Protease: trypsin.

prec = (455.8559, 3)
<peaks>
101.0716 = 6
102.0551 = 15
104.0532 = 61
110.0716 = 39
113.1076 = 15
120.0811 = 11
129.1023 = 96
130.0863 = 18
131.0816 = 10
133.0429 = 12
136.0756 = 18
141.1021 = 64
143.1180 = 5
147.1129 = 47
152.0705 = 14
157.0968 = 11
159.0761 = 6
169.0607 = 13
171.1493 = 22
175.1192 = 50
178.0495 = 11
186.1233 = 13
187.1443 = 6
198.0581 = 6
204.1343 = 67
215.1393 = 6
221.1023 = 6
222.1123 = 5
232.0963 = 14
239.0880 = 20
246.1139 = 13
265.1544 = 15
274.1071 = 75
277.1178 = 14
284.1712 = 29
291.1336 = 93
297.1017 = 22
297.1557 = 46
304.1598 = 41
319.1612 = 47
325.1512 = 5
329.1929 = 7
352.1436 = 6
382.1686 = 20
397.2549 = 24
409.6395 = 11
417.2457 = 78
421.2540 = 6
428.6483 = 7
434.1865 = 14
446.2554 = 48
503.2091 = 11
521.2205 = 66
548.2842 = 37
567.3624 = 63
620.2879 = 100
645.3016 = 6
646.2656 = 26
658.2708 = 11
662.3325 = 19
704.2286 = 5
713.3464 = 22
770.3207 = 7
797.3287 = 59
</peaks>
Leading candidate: MM(+15.99)HC(+57.02)QNMLER
Posterior probability: 60%
Other possibilities: M(+15.99)MHC(+57.02)QNMLER 40%
Measured neutral mass: 1364.546 Da
Annotation, taking the likeliest candidate:
y(1)	175.12
y(2)	304.16
y(3)	417.25
y(4)	548.28
y(5)	662.33
b(5)	704.23
b(6)++	409.64
y(5)-NH3	645.30
b(3)-CH4SO	352.14
immonium Q	101.07
immonium E	102.06
immonium M	104.05
immonium H	110.07
immonium C(cam)	133.04